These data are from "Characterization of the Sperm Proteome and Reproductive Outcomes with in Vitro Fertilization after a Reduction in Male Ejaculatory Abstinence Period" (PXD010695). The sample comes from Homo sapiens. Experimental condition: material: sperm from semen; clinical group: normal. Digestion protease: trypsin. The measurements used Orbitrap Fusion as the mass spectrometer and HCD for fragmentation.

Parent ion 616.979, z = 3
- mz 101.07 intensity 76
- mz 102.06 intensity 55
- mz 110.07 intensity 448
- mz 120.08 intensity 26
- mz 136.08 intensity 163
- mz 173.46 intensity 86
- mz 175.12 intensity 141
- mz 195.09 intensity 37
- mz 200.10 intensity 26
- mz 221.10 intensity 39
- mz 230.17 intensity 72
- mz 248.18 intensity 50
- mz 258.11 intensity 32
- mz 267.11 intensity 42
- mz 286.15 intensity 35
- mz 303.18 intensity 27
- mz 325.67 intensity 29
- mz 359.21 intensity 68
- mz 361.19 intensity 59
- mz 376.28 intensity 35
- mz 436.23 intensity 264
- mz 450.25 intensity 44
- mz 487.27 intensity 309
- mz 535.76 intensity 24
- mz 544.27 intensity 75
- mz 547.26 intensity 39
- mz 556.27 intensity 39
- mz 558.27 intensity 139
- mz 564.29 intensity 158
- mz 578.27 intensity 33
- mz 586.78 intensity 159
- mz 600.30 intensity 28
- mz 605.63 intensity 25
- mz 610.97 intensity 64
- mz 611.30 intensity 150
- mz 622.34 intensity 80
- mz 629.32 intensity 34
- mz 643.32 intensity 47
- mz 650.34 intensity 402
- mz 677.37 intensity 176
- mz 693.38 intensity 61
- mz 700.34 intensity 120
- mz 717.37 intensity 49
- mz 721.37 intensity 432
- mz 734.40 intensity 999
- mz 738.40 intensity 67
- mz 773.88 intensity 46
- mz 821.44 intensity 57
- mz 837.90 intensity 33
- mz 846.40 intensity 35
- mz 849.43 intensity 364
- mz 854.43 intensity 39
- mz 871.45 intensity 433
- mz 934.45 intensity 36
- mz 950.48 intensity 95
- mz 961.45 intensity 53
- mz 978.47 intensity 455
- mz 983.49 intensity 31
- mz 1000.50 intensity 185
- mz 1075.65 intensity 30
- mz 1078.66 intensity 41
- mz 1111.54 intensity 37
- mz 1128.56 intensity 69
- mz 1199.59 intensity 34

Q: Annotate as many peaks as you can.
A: 175.12 is y1; 303.18 is y2; 450.25 is y3; 564.29 is y4; 677.37 is y5; 734.40 is y6; 871.45 is y7; 436.23 is y7(2+); 1000.50 is y8; 1128.56 is y9; 1199.59 is y10; 600.30 is y10(2+); 359.21 is b1; 487.27 is b2; 650.34 is b3; 721.37 is b4; 849.43 is b5; 978.47 is b6; 558.27 is b7(2+); 586.78 is b8(2+); 643.32 is b9(2+); 700.34 is b10(2+); 773.88 is b11(2+); 286.15 is y2-NH3; 547.26 is y4-NH3; 717.37 is y6-NH3; 854.43 is y7-NH3; 1111.54 is y9-NH3; 556.27 is y9-NH3(2+); 961.45 is b6-NH3; 578.27 is b8-NH3(2+); 622.34 is a3; 693.38 is a4; 821.44 is a5; 950.48 is a6; 610.97 is precursor-H2O(3+); 611.30 is precursor-NH3(3+); 195.09 is int HG; 200.10 is int AQ; 258.11 is int QE; 267.11 is int EH; 101.07 is immonium Q; 102.06 is immonium E; 110.07 is immonium H; 120.08 is immonium F; 136.08 is immonium Y; 230.17 is whole tag

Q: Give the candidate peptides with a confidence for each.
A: [TMT6plex]-EQYAQEHGLNFQR
Assignment confidence: 99%

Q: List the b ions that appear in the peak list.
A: b1, b2, b3, b4, b5, b6, b7, b8, b9, b10 and b11.

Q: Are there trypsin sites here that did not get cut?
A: No site was missed.